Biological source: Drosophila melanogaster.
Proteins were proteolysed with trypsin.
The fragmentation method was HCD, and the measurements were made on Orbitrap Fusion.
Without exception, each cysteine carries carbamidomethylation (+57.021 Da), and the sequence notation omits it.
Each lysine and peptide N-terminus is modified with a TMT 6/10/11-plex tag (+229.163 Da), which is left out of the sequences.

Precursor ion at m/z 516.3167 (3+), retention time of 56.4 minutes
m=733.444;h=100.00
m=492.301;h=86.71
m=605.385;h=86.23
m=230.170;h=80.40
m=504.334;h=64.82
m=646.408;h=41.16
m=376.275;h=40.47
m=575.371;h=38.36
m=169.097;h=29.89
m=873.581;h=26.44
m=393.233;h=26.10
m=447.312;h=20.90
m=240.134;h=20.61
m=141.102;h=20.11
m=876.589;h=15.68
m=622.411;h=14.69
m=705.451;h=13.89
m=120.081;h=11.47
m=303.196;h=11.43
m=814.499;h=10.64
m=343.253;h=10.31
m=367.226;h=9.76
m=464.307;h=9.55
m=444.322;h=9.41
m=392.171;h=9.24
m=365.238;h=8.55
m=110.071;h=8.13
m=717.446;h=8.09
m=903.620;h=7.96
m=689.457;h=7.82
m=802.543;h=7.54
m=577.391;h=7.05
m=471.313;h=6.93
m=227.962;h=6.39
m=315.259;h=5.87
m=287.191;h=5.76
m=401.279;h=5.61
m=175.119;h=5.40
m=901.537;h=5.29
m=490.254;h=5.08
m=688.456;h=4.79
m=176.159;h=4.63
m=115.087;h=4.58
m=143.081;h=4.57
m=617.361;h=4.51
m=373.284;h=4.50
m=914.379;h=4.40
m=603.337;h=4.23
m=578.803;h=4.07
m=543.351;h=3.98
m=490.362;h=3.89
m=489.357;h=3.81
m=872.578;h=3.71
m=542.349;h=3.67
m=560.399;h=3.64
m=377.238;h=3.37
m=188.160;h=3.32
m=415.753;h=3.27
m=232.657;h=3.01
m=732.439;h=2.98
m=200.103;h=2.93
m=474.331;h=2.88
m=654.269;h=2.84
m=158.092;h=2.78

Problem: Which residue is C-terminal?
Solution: That is lysine (K).

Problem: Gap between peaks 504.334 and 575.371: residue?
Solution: A difference of 71.037 is observed; it matches alanine (A), residue mass 71.037.

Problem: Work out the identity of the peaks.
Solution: 733.44 (b4) | 492.30 (b2) | 605.39 (b3) | 230.17 (tag ion) | 504.33 (y3) | 646.41 (y5) | 376.28 (y1) | 575.37 (y4) | 169.10 (int(PA)) | 393.23 (b1) | 447.31 (y2) | 240.13 (int(PAA)) | 141.10 (int(PA-CO)) | 705.45 (a4) | 814.50 (y7) | 464.31 (a2) | 365.24 (a1) | 717.45 (y6) | 577.39 (a3) | 901.54 (b6) | 115.09 (int(AA-CO)) | 143.08 (int(AA)) | 200.10 (int(AAG))

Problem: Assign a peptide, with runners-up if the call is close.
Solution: YVLQPAAAGAK (confident, 99%)

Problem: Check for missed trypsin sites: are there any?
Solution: Zero missed sites.